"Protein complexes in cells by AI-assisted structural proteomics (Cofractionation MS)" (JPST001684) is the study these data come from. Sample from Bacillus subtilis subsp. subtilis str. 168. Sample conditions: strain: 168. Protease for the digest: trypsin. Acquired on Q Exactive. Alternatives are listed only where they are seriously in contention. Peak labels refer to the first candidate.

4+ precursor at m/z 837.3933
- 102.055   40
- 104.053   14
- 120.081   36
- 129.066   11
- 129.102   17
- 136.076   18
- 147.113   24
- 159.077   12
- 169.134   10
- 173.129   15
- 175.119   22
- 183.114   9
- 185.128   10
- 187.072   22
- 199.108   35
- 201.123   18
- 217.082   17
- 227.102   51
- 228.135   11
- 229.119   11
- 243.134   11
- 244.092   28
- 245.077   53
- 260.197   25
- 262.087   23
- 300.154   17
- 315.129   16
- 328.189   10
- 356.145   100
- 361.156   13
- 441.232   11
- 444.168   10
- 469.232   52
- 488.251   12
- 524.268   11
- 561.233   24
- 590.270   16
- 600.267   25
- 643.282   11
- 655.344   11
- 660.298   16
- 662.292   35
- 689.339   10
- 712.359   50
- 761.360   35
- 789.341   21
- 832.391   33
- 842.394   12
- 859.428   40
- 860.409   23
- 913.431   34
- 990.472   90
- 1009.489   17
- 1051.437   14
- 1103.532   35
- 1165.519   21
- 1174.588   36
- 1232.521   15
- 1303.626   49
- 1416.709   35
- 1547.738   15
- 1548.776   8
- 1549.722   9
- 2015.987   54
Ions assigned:
* 102.055 = Imm-E
* 104.053 = Imm-M
* 120.081 = Imm-F
* 129.102 = y1-18
* 147.113 = y1
* 159.077 = a2
* 187.072 = b2
* 244.092 = internal-GAD
* 260.197 = y2
* 300.154 = b3
* 315.129 = internal-AGAD
* 356.145 = internal-PEE
* 361.156 = internal-NM[Oxidation]V
* 561.233 = b5
* 600.267 = internal-PEEIM
* 643.282 = b6-17
* 655.344 = y5
* 660.298 = b6
* 712.359 = y6
* 789.341 = b7
* 842.394 = y7-17
* 859.428 = y7
* 990.472 = y8
* 1174.588 = y10
* 1232.521 = b12
* 1303.626 = y11
* 1416.709 = y12
* 1547.738 = y13
* 2015.987 = y17
Leading candidate: DAINM[Oxidation]VEAGADEVPEEIMLEAIMFGHEEIK
Posterior probability: 0.99
Modified residues: oxidation on M5; Molecular formula: C144H228N34O51S3; Calculated mass: 3345.5455 Da; Mass error: -0.4 ppm; Matched intensity: 55%; Cleavages seen: 17 of 29; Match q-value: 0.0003; From protein: Polyribonucleotide nucleotidyltransferase (pnp, P50849); Position in protein: 184-213; Species: Bacillus subtilis; Measured neutral mass: 3345.544 Da; Order not fixed by the main ion series: D1-A2, N4-M5, A8-E12, P14-I17, A21-I22, H26-E28